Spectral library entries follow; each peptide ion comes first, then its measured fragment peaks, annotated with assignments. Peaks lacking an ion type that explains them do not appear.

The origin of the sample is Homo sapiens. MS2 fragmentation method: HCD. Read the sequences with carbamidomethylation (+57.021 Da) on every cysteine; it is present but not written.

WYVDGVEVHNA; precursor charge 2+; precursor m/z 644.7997
237.134	10	int. VH
252.108	5	int. HN
322.155	100	a2
341.157	52	y3
350.150	41	b2
440.225	16	y4
569.268	18	y5
725.358	32	y7
822.382	4	y8-H2O
840.386	40	y8
922.426	14	y9-NH3
939.454	78	y9
1102.527	25	y10
Estimated probability: 0.99